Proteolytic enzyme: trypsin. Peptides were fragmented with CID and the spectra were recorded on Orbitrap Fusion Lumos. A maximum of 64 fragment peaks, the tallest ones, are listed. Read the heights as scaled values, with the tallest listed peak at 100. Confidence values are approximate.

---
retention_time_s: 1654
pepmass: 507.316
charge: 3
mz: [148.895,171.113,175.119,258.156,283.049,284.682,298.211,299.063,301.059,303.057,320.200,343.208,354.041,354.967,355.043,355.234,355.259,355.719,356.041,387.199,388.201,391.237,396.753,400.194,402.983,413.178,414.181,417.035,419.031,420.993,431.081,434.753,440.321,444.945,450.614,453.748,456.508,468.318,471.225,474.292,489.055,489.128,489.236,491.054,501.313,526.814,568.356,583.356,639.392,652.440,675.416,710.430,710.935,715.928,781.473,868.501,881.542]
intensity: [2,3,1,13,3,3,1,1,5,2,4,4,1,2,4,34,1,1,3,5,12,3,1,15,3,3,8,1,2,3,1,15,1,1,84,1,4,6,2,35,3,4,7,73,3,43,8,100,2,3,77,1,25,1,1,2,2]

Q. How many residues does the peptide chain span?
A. Peptide length = 14 residues.

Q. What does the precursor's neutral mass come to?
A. The calculation (m/z − 1.00728) × 3 returns 1518.926 Da.

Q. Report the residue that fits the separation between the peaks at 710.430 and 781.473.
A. A difference of 71.043 is observed; it matches alanine (A), residue mass 71.037.

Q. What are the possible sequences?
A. VAK(prop)IK(prop)SAAAPKPAR 90%

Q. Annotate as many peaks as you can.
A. 171.113 b2+ | 175.119 y1+ | 284.682 y5++ | 298.211 internal K(prop)I | 320.200 y6++ | 343.208 y3+ | 355.234 b3+ | 355.719 y7++ | 391.237 y8++ | 396.753 b7-H2O++ | 434.753 y9++ | 440.321 a4+ | 450.614 y12+++ | 468.318 b4+ | 474.292 y13+++ | 501.313 p-H2O+++ | 526.814 y10++ | 568.356 y5+ | 583.356 y11++ | 639.392 y6+ | 652.440 b5+ | 675.416 y12++ | 710.430 y7+ | 710.935 y13++ | 781.473 y8+ | 868.501 y9+ | 881.542 b8+